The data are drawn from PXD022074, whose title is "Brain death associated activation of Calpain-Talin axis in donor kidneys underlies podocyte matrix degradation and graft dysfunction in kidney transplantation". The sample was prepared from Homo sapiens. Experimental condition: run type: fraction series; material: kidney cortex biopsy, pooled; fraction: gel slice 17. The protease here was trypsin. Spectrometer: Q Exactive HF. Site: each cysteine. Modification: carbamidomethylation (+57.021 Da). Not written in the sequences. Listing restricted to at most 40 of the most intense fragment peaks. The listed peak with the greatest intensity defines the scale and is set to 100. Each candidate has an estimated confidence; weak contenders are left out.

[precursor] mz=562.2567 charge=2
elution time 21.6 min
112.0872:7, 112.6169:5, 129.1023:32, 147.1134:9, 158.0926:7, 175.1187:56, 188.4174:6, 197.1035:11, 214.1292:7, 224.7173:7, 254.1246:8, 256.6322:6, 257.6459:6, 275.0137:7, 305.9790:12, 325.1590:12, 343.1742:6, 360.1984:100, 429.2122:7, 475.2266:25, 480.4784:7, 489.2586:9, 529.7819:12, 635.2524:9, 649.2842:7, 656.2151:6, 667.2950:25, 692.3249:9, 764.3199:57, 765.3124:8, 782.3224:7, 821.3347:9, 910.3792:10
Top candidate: GRGAFCN(+0.98)GQR (almost certain, 99%)
Modifications: deamidation on N7
Formula: C44H70N18O15S
Calculated monoisotopic mass: 1122.4989 Da
Mass error: -0.0 ppm
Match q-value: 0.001
Taxon: Homo sapiens
Order taken from the database: G1-R2, G3-A4
Annotation: {"y1+": 175.1187, "y3+": 360.1984, "y4+": 475.2266, "y5+": 635.2524, "y6+": 782.3224, "y8+": 910.3792, "b2+": 214.1292, "b5+": 489.2586, "b6+": 649.2842, "b7+": 764.3199, "b8+": 821.3347, "y1-NH3+": 158.0926, "y3-NH3+": 343.1742, "b2-NH3+": 197.1035, "b3-NH3+": 254.1246, "b4-NH3+": 325.1590, "immonium R-NH3": 112.0872}